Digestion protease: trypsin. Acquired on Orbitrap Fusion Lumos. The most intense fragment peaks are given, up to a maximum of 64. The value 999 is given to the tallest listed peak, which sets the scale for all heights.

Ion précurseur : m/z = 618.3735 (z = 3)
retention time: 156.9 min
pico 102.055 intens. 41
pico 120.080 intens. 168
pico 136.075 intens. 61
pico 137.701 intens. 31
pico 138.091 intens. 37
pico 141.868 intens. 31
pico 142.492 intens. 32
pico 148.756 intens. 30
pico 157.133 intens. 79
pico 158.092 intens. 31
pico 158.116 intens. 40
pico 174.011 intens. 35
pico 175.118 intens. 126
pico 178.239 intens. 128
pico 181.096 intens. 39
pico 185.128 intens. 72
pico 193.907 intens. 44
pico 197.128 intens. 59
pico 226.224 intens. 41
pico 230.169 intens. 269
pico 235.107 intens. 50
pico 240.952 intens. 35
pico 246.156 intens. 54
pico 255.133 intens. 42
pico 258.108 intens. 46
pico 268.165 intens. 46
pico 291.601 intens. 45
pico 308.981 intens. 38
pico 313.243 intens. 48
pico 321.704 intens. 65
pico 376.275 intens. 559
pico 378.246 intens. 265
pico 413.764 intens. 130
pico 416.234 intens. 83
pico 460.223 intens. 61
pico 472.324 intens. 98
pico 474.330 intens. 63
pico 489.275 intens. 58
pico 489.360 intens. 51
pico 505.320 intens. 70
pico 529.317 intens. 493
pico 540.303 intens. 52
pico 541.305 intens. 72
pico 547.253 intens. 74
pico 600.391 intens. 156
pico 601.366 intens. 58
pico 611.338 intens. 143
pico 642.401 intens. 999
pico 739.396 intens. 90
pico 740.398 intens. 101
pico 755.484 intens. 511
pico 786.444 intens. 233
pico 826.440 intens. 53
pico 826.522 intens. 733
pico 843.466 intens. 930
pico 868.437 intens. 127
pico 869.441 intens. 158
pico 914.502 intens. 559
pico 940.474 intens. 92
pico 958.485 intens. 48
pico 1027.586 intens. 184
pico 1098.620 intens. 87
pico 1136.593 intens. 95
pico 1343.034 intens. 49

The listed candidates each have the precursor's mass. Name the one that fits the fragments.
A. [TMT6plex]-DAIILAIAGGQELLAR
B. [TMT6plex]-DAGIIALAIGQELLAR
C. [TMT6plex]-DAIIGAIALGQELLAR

A, sequence [TMT6plex]-DAIILAIAGGQELLAR. Matching b and y ions: 14 for A, 6 for B and 8 for C.

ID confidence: high
Identified fragments: 102.055 immonium E, 157.133 AI-CO internal, 158.092 y1-NH3, 175.118 y1, 185.128 AI internal, 230.169 tag ion, 246.156 y2, 258.108 QE internal, 416.234 b2, 472.324 y4, 529.317 b3, 541.305 y11-NH3(2+), 601.366 y5, 642.401 b4, 755.484 b5, 786.444 y7, 826.440 y8-NH3, 826.522 b6, 843.466 y8, 914.502 y9, 1027.586 y10, 1098.620 y11